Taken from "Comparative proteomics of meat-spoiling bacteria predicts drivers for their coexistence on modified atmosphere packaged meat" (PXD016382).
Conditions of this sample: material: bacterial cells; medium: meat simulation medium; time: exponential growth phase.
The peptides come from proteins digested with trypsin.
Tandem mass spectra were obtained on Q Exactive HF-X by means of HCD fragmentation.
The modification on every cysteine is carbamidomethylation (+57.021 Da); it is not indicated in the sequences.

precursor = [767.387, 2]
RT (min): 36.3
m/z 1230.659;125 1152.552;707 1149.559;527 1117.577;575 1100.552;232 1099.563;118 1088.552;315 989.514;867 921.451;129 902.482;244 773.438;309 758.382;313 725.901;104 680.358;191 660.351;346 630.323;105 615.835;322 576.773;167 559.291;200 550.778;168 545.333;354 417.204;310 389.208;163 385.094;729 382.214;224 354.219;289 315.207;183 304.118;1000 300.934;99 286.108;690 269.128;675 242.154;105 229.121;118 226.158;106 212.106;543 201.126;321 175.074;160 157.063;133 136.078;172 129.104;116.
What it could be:
1. SSEIQSEIDQNRK	0.99
Mods: none
Calculated mass: 1532.7431 Da
Explained intensity: 57%
Backbone bonds with an ion: 7 of 12
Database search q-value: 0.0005
From protein: Peptide chain release factor 1 (prfA, A0A1D2KDG6)
Protein's organism: Brochothrix thermosphacta
Observed mass: 1532.759 Da
Peptide ends: one end was not made by the enzyme
Residues the ladder does not order: D9-K13
What each peak is: y1-H2O 129.104, b2-H2O 157.063, b2 175.074, internal ID-CO 201.126, internal ID 229.121, internal IQ 242.154, b3-H2O 286.108, b3 304.118, a4 389.208, b4 417.204, y9-NH3^2+ 550.778, y9^2+ 559.291, y10^2+ 615.835, y5 660.351, y11^2+ 680.358, precursor-H2O^2+ 758.382, y6 773.438, y7 902.482, y8 989.514, y9-H2O 1099.563, y9-NH3 1100.552, y9 1117.577, y10 1230.659